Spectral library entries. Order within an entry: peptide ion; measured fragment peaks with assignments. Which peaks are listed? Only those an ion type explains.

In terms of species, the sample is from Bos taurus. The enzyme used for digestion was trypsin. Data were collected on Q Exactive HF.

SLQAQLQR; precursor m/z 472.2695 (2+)
* 84.045 = 17 <imm Q-NH3>
* 86.097 = 45 <imm L/I>
* 101.071 = 48 <imm Q>
* 173.128 = 100 <a2>
* 175.119 = 27 <y1>
* 201.123 = 27 <b2>
* 242.148 = 4 <LQ internal>
* 286.148 = 4 <y2-NH3>
* 303.178 = 11 <y2>
* 329.178 = 7 <b3>
* 416.261 = 12 <y3>
* 544.319 = 14 <y4>
* 615.357 = 41 <y5>
* 726.390 = 11 <y6-NH3>
* 743.414 = 34 <y6>
Confidence in the match: very strong, 99%

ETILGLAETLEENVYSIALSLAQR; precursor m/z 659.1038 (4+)
* 185.129 = 11 <LA internal>
* 201.123 = 18 <SI internal>
* 213.087 = 9 <b2-H2O>
* 214.117 = 11 <NV internal>
* 215.138 = 19 <TI internal>
* 231.098 = 14 <b2>
* 243.133 = 17 <LE internal>
* 303.175 = 12 <y2>
* 326.169 = 27 <b3-H2O>
* 357.182 = 8 <y3-NH3>
* 374.216 = 47 <y3>
* 439.255 = 19 <b4-H2O>
* 487.296 = 48 <y4>
* 496.273 = 20 <b5-H2O>
* 574.330 = 100 <y5>
* 609.363 = 18 <b6-H2O>
* 627.376 = 12 <b6>
* 680.395 = 19 <b7-H2O>
* 687.411 = 71 <y6>
* 758.450 = 87 <y7>
* 871.543 = 16 <y8>
* 958.574 = 43 <y9>
* 1023.562 = 11 <b10-H2O>
* 1121.619 = 41 <y10>
* 1170.631 = 11 <b11>
Confidence in the match: very strong, 99%

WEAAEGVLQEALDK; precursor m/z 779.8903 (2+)
* 129.102 = 32 <y1-H2O>
* 143.081 = 14 <AA internal>
* 147.113 = 20 <y1>
* 159.091 = 100 <imm W>
* 242.150 = 14 <LQ internal>
* 262.141 = 14 <y2>
* 288.133 = 37 <a2>
* 316.128 = 90 <b2>
* 387.164 = 46 <b3>
* 446.255 = 23 <y4>
* 458.197 = 16 <b4>
* 575.302 = 22 <y5>
* 703.359 = 17 <y6>
* 816.441 = 57 <y7>
* 915.510 = 13 <y8>
* 972.535 = 67 <y9>
* 1101.578 = 48 <y10>
* 1172.614 = 38 <y11>
* 1243.643 = 89 <y12>
* 1372.707 = 23 <y13>
Confidence in the match: very strong, 99%

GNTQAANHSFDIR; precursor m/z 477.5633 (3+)
* 101.071 = 7 <imm Q>
* 110.071 = 30 <imm H>
* 120.080 = 8 <imm F>
* 155.045 = 10 <b2-NH3>
* 172.071 = 19 <b2>
* 175.119 = 22 <y1>
* 212.102 = 7 <TQ-H2O internal>
* 230.113 = 9 <TQ internal>
* 255.108 = 9 <b3-H2O>
* 273.118 = 8 <b3>
* 288.202 = 100 <y2>
* 387.697 = 7 <y6++>
* 403.227 = 7 <y3>
* 515.757 = 14 <y9++>
* 550.298 = 6 <y4>
* 571.267 = 7 <y10-NH3++>
* 637.331 = 16 <y5>
* 774.383 = 7 <y6>
Confidence in the match: very strong, 99%

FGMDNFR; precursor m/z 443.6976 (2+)
* 104.053 = 17 <imm M>
* 120.081 = 100 <imm F>
* 175.119 = 4 <y1>
* 177.102 = 10 <a2>
* 205.097 = 12 <b2>
* 322.187 = 2 <y2>
* 436.230 = 11 <y3>
* 551.256 = 12 <y4>
* 682.297 = 11 <y5>
* 739.318 = 22 <y6>
Confidence in the match: very strong, 99%

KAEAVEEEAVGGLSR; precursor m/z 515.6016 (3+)
* 175.119 = 37 <y1>
* 262.149 = 16 <y2>
* 432.259 = 16 <y4>
* 489.277 = 100 <y5>
* 499.287 = 14 <b5>
* 588.348 = 26 <y6>
* 628.329 = 17 <b6>
* 659.384 = 13 <y7>
* 757.371 = 22 <b7>
* 886.412 = 27 <b8>
* 957.454 = 17 <b9>
Confidence in the match: very strong, 99%